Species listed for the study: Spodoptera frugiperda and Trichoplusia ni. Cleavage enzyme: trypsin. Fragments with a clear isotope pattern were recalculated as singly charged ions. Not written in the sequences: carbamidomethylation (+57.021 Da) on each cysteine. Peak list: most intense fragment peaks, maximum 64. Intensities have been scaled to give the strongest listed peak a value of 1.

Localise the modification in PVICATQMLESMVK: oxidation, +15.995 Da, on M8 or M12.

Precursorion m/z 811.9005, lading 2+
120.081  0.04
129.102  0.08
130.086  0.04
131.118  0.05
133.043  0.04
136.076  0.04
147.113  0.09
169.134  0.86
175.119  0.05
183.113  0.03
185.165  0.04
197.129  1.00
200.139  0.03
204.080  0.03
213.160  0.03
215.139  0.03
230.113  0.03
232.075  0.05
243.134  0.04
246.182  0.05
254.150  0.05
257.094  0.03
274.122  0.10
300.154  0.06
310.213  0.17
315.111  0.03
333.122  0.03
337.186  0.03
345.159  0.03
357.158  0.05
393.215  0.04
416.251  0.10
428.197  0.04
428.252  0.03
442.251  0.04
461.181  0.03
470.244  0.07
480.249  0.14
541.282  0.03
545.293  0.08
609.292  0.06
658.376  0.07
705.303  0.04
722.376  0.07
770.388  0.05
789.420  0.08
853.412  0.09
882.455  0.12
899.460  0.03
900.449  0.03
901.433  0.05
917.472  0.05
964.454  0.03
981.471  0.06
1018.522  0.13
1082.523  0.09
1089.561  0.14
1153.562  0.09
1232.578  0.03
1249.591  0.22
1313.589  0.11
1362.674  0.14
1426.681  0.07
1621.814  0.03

The assignment to M12 agrees with y4 at 480.249, y5 at 609.292 and y6 at 722.376, while the assignment to M8 does not. The modification sits at M12, so the peptide is PVICATQMLESM[Oxidation]VK.

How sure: 0.99
What each peak is: 129.102 -> y1-H2O, 130.086 -> y1-NH3, 133.043 -> immonium C(cam), 147.113 -> y1, 169.134 -> a2, 185.165 -> int VI-CO, 197.129 -> b2, 204.080 -> int CA-CO, 213.160 -> int VI, 215.139 -> int LE-CO, 230.113 -> int TQ, 232.075 -> int CA, 243.134 -> int LE, 246.182 -> y2, 274.122 -> int IC, 310.213 -> b3, 315.111 -> int CAT-H2O, 333.122 -> int CAT, 345.159 -> int ICA, 393.215 -> y3, 416.251 -> y4-CH4SO, 442.251 -> a4, 461.181 -> int CATQ, 470.244 -> b4, 480.249 -> y4, 541.282 -> b5, 545.293 -> y5-CH4SO, 609.292 -> y5, 658.376 -> y6-CH4SO, 722.376 -> y6, 770.388 -> b7, 789.420 -> y7-CH4SO, 853.412 -> y7, 901.433 -> b8, 917.472 -> y8-CH4SO, 964.454 -> y8-NH3, 981.471 -> y8, 1018.522 -> y9-CH4SO, 1082.523 -> y9, 1089.561 -> y10-CH4SO, 1153.562 -> y10, 1249.591 -> y11-CH4SO, 1313.589 -> y11, 1362.674 -> y12-CH4SO, 1426.681 -> y12